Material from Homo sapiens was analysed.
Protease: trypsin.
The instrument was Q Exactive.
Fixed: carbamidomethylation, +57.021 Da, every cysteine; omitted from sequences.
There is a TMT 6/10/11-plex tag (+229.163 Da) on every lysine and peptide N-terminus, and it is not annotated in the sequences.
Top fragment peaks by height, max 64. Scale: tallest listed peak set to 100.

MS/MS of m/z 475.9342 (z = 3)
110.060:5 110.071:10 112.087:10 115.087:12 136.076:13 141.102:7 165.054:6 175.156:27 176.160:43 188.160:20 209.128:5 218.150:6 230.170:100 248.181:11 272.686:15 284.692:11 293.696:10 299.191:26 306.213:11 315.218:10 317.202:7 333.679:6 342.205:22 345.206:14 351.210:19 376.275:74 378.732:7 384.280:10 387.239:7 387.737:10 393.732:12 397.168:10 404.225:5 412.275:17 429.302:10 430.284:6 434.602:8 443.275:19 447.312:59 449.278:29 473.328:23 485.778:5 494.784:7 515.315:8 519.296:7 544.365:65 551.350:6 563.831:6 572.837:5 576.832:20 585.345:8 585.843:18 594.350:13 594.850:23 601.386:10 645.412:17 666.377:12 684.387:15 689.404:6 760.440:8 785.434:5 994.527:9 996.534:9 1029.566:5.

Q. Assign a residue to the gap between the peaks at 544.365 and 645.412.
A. Delta = 101.047; match: threonine (T) (residue mass 101.048).

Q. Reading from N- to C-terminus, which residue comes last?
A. It is lysine (K).

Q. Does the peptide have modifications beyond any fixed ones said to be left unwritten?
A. Yes, the peptide bears phosphorylation on S1.

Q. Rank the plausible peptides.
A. S[+79.9663]IRDTPAK
Confidence: 99%

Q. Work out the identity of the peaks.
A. 230.170 (cleaved tag) | 376.275 (y1) | 544.365 (y3) | 447.312 (y2) | 342.205 (b4-H3PO4++) | 443.275 (p-H3PO4+++) | 645.412 (y4) | 412.275 (b2-H3PO4) | 272.686 (y3++) | 284.692 (b3-H3PO4++) | 397.168 (b1) | 429.302 (y2-H2O) | 112.087 (imm(R-NH3)) | 515.315 (y7++) | 760.440 (y5) | 430.284 (y2-NH3) | 333.679 (b3++)

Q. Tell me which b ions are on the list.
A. b1 and b3.